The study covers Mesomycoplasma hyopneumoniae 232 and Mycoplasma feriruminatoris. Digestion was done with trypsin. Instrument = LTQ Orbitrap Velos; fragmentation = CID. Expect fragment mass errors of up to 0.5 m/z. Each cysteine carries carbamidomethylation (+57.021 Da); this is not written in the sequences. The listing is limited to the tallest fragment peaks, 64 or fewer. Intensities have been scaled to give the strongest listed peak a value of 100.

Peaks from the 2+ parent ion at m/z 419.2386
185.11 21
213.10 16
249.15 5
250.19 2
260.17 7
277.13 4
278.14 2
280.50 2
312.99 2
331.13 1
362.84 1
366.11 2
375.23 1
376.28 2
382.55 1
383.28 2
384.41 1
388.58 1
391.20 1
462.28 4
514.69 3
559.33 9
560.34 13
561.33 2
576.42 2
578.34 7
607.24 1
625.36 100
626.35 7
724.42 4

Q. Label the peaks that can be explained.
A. y2 +IK 260.17; y3 +D 375.23; y4 +S 462.28; y5 +Y 625.36; y6 +V 724.42; b2 +LV 213.10; b5 +YSD 578.34; b5-H2O 560.34; a2 185.11; b5-H2O isotope 561.33; y5 isotope 626.35

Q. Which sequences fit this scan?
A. LVYSDIK
Chance of being right: 99%

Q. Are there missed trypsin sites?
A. There are none.

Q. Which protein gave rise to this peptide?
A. DUF1410 domain-containing protein (mhp447, Q600K8, Mesomycoplasma hyopneumoniae), residues 1275 to 1281.

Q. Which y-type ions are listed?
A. y2, y3, y4, y5 and y6.

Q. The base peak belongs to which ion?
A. For m/z 625.36, the assignment is y5: the last 5 residues (YSDIK), charge 1+.